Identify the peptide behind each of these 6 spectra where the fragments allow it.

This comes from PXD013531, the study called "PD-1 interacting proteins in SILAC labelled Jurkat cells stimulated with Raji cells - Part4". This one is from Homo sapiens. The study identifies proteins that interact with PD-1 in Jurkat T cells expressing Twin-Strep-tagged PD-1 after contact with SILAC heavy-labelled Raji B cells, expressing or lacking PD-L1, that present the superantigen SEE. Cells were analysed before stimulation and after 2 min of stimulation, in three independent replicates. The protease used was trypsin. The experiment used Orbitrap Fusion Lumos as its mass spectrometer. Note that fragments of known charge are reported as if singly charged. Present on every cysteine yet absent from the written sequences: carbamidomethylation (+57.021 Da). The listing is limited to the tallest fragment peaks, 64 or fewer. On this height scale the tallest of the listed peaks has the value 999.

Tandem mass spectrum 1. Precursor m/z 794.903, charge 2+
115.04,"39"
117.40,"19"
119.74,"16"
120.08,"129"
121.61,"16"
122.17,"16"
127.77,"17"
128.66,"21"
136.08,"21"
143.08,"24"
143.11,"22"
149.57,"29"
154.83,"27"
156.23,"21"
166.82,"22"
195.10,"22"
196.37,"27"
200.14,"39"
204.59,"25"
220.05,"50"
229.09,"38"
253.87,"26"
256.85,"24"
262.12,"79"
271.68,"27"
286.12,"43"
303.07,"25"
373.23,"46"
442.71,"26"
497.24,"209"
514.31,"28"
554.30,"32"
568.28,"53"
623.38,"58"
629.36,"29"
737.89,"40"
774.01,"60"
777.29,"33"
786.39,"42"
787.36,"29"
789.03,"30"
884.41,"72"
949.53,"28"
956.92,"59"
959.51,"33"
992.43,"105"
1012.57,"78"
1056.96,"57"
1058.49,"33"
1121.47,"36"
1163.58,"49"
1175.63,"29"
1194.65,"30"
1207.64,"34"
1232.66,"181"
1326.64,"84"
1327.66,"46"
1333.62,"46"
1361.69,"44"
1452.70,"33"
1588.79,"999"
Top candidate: NNGAGYFLEHLAFK[+8.0142] (near certain, 99%)
PTMs: a heavy SILAC label on K14
Cleavages seen: 8 of 13
Protein match: Cytochrome b-c1 complex subunit 1, mitochondrial (UQCRC1, P31930)
Peak identities: {"120.08": "imm. F", "136.08": "imm. Y", "229.09": "b2", "286.12": "b3", "373.23": "y3", "623.38": "y5", "737.89": "y13^2", "786.39": "precursor-NH3^2", "1012.57": "y8", "1175.63": "y9", "1232.66": "y10"}

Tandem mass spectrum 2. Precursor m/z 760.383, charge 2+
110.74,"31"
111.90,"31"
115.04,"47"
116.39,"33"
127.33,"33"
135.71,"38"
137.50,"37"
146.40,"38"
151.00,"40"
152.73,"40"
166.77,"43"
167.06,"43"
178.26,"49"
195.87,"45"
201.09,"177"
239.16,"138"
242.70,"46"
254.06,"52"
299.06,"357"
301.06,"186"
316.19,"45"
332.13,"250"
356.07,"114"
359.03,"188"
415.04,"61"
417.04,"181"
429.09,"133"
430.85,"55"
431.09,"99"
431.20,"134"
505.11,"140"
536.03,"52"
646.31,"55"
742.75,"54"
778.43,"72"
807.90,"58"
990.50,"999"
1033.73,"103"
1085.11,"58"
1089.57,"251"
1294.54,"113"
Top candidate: AEMVVPDFSELFK[+8.0142] (very likely, 85%)
PTMs: a heavy SILAC label on K13
Cleavages seen: 5 of 12
Protein match: Endoplasmic reticulum transmembrane helix translocase (ATP13A1, Q9HD20)
Peak identities: {"201.09": "b2", "332.13": "b3", "431.20": "b4", "778.43": "y6", "990.50": "y8", "1089.57": "y9"}

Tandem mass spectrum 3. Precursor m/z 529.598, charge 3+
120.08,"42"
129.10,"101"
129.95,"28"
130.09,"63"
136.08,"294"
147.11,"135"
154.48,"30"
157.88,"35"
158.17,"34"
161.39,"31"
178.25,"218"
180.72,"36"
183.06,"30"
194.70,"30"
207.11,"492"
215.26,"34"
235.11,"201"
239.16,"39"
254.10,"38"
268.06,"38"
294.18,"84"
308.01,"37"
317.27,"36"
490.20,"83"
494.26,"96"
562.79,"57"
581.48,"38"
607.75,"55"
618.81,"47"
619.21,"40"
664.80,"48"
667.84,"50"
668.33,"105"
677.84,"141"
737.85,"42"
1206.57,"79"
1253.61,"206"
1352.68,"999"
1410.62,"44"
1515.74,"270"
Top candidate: no reliable match

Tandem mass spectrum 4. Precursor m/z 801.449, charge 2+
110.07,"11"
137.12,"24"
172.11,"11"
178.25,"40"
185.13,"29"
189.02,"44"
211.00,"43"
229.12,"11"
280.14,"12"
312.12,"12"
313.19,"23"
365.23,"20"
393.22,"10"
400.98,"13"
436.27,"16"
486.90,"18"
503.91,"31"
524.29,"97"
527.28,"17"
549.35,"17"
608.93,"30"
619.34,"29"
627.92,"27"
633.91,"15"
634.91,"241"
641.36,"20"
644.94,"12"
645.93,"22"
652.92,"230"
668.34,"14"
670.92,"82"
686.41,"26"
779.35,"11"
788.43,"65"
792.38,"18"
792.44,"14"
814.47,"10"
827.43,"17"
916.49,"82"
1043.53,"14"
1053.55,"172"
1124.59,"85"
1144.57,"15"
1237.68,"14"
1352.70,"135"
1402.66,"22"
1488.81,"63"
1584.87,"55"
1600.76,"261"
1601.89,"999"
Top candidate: IK[+8.0142]DLAHQFTQVQR[+10.0083] (near certain, 99%)
PTMs: a heavy SILAC label on K2 and a heavy SILAC label on R13
Cleavages seen: 10 of 12
Protein match: ADP-ribosyl cyclase/cyclic ADP-ribose hydrolase 1 (CD38, P28907)
Peak identities: {"110.07": "imm. H", "185.13": "y1", "313.19": "y2", "365.23": "b3", "436.27": "internal K[+8.0142]DLA", "527.28": "y8^2", "549.35": "b5", "619.34": "y10^2", "641.36": "y5", "668.34": "y11-NH3^2", "686.41": "b6", "788.43": "y6", "792.44": "precursor-H2O^2", "814.47": "b7", "916.49": "y7", "1053.55": "y8", "1124.59": "y9", "1237.68": "y10", "1352.70": "y11", "1488.81": "y12", "1601.89": "precursor"}

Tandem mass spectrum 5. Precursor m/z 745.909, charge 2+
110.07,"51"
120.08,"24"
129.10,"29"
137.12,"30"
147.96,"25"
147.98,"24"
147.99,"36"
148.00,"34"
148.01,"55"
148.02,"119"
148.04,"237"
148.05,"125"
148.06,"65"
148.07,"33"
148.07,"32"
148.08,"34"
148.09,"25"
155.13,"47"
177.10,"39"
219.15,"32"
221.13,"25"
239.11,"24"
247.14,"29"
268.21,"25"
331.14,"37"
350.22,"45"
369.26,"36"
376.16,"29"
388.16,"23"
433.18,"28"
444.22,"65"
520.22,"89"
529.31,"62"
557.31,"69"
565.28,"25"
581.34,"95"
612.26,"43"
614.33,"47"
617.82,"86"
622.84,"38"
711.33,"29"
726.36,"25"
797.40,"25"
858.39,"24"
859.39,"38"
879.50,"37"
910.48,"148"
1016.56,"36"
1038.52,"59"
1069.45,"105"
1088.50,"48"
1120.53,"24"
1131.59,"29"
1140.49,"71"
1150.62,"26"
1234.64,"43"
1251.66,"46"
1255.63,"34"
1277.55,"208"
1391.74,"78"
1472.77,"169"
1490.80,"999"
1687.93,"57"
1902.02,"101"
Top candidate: VFLDHNALPDTLK[+8.0142] (near certain, 99%)
PTMs: a heavy SILAC label on K13
Cleavages seen: 11 of 12
Protein match: Integrin beta-2 (ITGB2, P05107)
Peak identities: {"110.07": "imm. H", "120.08": "imm. F", "137.12": "y1-H2O", "155.13": "y1", "219.15": "a2", "247.14": "b2", "268.21": "y2", "369.26": "y3", "581.34": "y5", "614.33": "y11-NH3^2", "622.84": "y11^2", "726.36": "b6", "797.40": "b7", "879.50": "y8", "910.48": "b8", "1016.56": "y9", "1131.59": "y10", "1391.74": "y12"}

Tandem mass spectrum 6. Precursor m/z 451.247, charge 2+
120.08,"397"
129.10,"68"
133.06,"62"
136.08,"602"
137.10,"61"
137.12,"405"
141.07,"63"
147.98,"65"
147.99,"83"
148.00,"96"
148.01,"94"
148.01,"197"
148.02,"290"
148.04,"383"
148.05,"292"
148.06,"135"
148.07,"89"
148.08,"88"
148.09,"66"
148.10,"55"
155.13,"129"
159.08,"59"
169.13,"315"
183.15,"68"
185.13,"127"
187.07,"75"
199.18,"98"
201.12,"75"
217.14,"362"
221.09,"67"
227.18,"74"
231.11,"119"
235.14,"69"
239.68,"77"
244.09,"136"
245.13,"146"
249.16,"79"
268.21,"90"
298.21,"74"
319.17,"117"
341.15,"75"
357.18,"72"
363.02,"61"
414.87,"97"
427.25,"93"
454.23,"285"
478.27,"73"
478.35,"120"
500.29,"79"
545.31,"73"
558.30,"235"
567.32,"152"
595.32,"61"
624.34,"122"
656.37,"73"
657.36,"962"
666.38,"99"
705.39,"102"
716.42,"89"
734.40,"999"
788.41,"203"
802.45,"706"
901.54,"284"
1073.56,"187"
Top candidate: LMVMEIR[+10.0083] (near certain, 99%)
PTMs: a heavy SILAC label on R7
Cleavages seen: 6 of 6
Protein match: Proteasome activator complex subunit 1 (PSME1, Q06323)
Peak identities: {"185.13": "y1", "217.14": "a2", "245.13": "b2", "298.21": "y2", "427.25": "y3", "558.30": "y4", "657.36": "y5", "788.41": "y6"}